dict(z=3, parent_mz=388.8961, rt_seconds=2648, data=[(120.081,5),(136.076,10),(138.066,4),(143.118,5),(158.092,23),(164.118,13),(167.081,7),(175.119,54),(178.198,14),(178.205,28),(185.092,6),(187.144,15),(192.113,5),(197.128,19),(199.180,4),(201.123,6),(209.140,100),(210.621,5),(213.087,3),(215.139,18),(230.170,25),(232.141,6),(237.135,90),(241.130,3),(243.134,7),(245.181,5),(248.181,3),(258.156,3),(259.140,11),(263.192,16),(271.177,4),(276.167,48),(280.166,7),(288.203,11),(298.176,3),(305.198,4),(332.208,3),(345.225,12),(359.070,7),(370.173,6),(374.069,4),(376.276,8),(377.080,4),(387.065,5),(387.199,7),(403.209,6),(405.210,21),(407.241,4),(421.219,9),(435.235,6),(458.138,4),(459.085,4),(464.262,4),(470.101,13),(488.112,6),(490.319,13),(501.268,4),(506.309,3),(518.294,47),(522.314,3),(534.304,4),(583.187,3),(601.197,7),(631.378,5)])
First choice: HVPSLILETR, very strong
Chemical formula: C52H89N15O15
Theoretical neutral mass: 1163.6663 Da
Share of listed intensity explained: 63%
Cleavages seen: 7 of 9
Protein match: Acetoacetyl-CoA synthetase (Aacs, Q9D2R0)
Organism: Mus musculus
Observed mass: 1163.666 Da
Residues the ladder does not order: H1-V2, P3-S4
Peak annotations:
158.092 y1-17
167.081 int PS-18
175.119 y1
185.092 int PS
197.128 int VP
201.123 int SL
209.140 a2
215.139 int LE-28
237.135 b2
243.134 int LE
258.156 y2-18
259.140 y2-17
276.167 y2
280.166 int PSL-18
298.176 int PSL
387.199 y3-18
403.209 b4-18
405.210 y3
407.241 y7-18(2+)
421.219 b4
501.268 y4-17
506.309 a5
518.294 y4
534.304 b5
631.378 y5

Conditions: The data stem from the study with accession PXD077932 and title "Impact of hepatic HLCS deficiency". The sample was obtained from Mus musculus. Sample conditions: run type: fraction series; material: liver; genotype: Hlcs floxed; time: 24 h fasted; tmt mix: eGFP-injected control and iCre-injected Hlcs liver knockout; fraction: 23. Enzyme: trypsin. Instrument: Orbitrap Fusion Lumos; fragmentation: HCD.